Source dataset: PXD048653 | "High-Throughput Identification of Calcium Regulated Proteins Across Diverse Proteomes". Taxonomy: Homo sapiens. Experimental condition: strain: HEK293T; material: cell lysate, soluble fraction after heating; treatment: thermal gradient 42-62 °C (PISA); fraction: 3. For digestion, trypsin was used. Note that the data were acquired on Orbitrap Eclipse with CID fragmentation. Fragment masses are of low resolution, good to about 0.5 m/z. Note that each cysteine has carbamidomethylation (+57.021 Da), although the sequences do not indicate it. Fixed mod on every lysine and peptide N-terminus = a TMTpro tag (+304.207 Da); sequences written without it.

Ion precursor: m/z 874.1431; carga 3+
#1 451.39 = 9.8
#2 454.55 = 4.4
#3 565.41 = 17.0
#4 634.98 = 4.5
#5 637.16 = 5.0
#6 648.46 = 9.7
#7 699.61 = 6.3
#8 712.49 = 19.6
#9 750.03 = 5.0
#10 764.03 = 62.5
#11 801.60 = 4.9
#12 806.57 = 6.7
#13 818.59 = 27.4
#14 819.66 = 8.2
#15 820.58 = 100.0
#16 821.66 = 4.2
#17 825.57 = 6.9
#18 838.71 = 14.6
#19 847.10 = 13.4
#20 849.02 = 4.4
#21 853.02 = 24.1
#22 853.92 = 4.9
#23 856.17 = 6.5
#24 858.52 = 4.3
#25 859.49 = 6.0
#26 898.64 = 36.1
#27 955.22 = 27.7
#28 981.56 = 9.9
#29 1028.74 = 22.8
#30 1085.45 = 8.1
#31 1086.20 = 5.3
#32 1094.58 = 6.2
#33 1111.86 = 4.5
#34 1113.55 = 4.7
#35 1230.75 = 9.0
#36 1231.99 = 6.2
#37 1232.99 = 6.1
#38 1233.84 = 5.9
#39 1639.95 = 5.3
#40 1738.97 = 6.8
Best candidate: FRSETITEEELVGLM[+15.9949]NK
Est. probability: 99%
Other contenders: none close
Formula: C102[13C]14H192N24[15N]4O37S; Error: -0.0 ppm; Explained intensity: 65%; Bond coverage: 9 of 16; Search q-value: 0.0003; Protein: Carbonyl reductase [NADPH] 1 (CBR1, P16152); Precursor neutral mass: 2619.407 Da
Labelled peaks:
  451.39 y1
  565.41 y2
  634.98 b8^2
  699.61 b9^2
  712.49 y3
  764.03 b10^2
  806.57 b4-H2O
  820.58 b11^2
  825.57 y4
  898.64 b13^2
  955.22 b14^2
  981.56 y6
  1028.74 b15^2
  1085.45 y16^2 or b16^2
  1094.58 y7
  1639.95 b11
  1738.97 b12